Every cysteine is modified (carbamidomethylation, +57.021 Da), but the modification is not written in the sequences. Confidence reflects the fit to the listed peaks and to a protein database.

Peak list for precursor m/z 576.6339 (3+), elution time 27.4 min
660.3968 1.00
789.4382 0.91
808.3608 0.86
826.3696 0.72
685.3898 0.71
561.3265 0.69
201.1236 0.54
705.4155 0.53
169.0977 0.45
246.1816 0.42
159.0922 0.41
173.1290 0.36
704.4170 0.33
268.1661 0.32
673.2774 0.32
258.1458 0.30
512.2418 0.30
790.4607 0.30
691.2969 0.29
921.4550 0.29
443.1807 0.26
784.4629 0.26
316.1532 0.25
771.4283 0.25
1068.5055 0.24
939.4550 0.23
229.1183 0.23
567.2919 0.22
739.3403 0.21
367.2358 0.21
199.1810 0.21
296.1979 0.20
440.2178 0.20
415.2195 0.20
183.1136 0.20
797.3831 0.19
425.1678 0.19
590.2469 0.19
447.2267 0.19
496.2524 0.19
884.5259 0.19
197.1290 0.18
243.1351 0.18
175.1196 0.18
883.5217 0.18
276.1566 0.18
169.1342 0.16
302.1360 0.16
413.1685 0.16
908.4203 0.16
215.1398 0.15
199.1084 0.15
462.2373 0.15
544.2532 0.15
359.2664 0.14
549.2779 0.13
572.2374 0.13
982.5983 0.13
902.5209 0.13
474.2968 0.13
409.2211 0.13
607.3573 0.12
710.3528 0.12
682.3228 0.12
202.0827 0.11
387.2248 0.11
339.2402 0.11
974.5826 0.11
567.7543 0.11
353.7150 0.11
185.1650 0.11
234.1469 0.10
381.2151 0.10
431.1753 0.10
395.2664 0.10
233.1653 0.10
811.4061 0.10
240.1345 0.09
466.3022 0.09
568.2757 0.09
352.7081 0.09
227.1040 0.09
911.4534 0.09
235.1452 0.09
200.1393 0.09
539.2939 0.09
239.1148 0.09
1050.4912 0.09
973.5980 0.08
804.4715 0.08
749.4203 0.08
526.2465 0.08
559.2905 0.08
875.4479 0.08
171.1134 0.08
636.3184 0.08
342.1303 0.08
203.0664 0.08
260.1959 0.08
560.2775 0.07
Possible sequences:
* GLTHSAN(deam)GSLEVSDIVK - 0.99
Mods: deamidation on N7 | Chemical formula: C73H122N20O28 | Theoretical neutral mass: 1726.8737 Da | Error: +3.5 ppm | Explained intensity: 39% | Precursor neutral mass: 1726.880 Da | Order not shown by the fragments: G1-L2, T3-H4, V16-K17
Annotation:
| m/z | ion |
|---|---|
| 171.1134 | b2 |
| 240.1345 | internal-GSL-H2O |
| 246.1816 | y2 |
| 258.1458 | internal-GSL |
| 302.1360 | internal-VSD |
| 316.1532 | internal-EVS |
| 359.2664 | y3 |
| 409.2211 | b4 |
| 415.2195 | internal-VSDI |
| 474.2968 | y4 |
| 496.2524 | b5 |
| 526.2465 | b11-NH3²⁺ |
| 539.2939 | a6 |
| 549.2779 | b6-H2O |
| 561.3265 | y5 |
| 567.2919 | b6 |
| 660.3968 | y6 |
| 682.3228 | b7 |
| 739.3403 | b8 |
| 771.4283 | y7-H2O |
| 789.4382 | y7 |
| 808.3608 | b9-H2O |
| 826.3696 | b9 |
| 902.5209 | y8 |
| 921.4550 | b10-H2O |
| 939.4550 | b10 |
| 1050.4912 | b11-H2O |
| 1068.5055 | b11 |

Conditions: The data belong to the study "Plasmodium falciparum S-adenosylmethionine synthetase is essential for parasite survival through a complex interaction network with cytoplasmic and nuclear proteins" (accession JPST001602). Recorded for this sample: organism: Plasmodium falciparum; strain: NF54; extract: streptavidin pull-down of biotinylated proteins; method: nanoLC-MS/MS Orbitrap Exploris 480 DDA positive mode. Digestion of the proteins employed trypsin. Fragmentation by HCD.